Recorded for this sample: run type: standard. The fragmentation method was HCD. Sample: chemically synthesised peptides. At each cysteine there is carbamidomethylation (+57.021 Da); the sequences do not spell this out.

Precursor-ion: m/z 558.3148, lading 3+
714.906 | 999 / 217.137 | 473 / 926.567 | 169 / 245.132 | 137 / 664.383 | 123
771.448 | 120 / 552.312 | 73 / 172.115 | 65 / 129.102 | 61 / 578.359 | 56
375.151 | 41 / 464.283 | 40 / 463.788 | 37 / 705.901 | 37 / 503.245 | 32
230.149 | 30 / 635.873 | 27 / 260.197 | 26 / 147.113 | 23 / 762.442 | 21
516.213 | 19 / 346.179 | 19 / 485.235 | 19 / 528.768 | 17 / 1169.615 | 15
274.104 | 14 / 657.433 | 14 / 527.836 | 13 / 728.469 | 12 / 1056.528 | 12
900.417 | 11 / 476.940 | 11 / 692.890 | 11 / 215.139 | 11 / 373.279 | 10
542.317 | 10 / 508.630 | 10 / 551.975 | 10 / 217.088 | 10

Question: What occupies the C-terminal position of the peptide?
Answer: Lysine, written K.

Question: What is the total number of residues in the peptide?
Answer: Length: 16 residues.

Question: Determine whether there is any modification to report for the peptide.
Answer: Nope.

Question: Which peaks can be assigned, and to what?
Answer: 147.113 -> y1 +K; 260.197 -> y2 +L; 373.279 -> y3 +I; 657.433 -> y6 +GQV; 728.469 -> y7 +A; 926.567 -> y9 +PT; 463.788 -> y9(2+); 527.836 -> y10(2+) +K; 578.359 -> y11(2+) +T; 635.873 -> y12(2+) +D; 664.383 -> y13(2+) +G; 714.906 -> y14(2+) +T; 476.940 -> y14(3+); 771.448 -> y15(2+) +I; 245.132 -> b2 +MI; 346.179 -> b3 +T; 129.102 -> y1-H2O; 705.901 -> y14-H2O(2+); 762.442 -> y15-H2O(2+); 217.137 -> a2; 552.312 -> parent-H2O(3+); 215.139 -> internal IT; 230.149 -> internal TK; 274.104 -> internal TGD; 375.151 -> internal TGDT

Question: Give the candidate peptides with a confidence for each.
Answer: MITGDTKPTAGQVILK, very high